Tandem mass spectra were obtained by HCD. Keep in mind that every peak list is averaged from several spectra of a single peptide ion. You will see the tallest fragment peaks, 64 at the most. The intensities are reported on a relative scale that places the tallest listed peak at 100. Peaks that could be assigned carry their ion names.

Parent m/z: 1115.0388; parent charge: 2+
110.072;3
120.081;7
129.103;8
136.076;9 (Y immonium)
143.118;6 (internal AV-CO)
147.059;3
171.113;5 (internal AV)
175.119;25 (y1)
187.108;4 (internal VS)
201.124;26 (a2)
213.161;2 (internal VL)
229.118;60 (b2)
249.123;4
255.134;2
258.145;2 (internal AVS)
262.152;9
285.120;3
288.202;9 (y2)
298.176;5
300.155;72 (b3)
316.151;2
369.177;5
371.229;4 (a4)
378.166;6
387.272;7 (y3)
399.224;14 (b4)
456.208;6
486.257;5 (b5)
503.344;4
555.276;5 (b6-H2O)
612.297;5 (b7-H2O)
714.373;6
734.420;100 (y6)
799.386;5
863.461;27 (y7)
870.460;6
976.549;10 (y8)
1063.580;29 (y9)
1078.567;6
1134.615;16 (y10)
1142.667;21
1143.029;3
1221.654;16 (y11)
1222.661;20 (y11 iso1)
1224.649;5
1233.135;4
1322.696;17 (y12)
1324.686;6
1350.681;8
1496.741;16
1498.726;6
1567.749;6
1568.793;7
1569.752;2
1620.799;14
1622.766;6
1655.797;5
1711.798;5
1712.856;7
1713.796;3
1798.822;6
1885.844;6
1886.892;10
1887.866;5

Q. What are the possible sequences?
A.
1) DLAVSSGSAC(ox)TSASLEPSYVLR - firm

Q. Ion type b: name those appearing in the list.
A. b2, b3, b4 and b5.

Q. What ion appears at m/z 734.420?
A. The peak at m/z 734.420 belongs to y6, i.e. the last 6 residues (PSYVLR), charge 1+.

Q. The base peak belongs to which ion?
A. For m/z 734.420, the assignment is y6: the last 6 residues (PSYVLR), charge 1+.

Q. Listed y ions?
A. y1, y2, y3, y6, y7, y8, y9, y10, y11 and y12.